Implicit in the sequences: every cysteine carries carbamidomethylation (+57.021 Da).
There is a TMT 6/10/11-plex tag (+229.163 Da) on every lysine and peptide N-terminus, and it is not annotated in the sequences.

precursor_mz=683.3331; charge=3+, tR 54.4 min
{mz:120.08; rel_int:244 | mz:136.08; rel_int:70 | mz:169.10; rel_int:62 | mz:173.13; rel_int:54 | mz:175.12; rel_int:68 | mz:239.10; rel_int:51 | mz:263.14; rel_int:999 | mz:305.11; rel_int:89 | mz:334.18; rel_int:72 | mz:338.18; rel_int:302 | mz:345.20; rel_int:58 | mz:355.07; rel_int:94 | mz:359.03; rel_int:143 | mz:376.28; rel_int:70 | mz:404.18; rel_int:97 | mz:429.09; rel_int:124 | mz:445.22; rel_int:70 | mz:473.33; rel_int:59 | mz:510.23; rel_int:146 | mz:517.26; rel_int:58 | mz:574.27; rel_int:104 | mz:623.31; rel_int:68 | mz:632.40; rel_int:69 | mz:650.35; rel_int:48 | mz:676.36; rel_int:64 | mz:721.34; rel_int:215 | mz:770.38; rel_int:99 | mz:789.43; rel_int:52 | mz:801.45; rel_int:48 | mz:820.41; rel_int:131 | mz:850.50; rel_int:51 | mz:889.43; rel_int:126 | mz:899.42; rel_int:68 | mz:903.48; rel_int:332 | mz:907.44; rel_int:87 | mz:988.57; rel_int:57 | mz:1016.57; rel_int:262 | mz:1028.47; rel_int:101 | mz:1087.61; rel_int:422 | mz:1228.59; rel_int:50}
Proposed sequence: N[+0.9840]GDGFVSLEEFLGDYR
Posterior probability: 0.99
Not ruled out: none
PTMs: deamidation on N1 | Formula: C89[13C]4H135N20[15N]O31 | Precursor mass error: +1.8 ppm | Intensity explained: 37% | Backbone bonds with an ion: 12 of 15 | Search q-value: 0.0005 | From protein: Reticulocalbin-2 (Rcn2, Q62703) | Protein positions: 204-219 | Species: Rattus norvegicus | Observed mass: 2046.977 Da | Order taken from the database: G2-G4, G13-D14
Labelled peaks: 120.08 [F immonium], 136.08 [Y immonium], 175.12 [y1], 334.18 [internal FVS], 338.18 [y2], 345.20 [b1], 510.23 [y4], 574.27 [b4], 623.31 [y5], 721.34 [b5], 770.38 [y6], 820.41 [b6], 889.43 [b7-H2O], 899.42 [y7], 907.44 [b7], 1028.47 [y8], 1228.59 [y10]

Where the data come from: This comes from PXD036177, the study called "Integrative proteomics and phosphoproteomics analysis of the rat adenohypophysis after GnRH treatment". Sample from Rattus norvegicus. Conditions of this sample: material: adenohypophysis; multiplexed conditions: negative control and GnRH (gonadorelin) treated. Digestion was done with trypsin. The mass spectrometer used was Q Exactive HF, with HCD as the fragmentation method.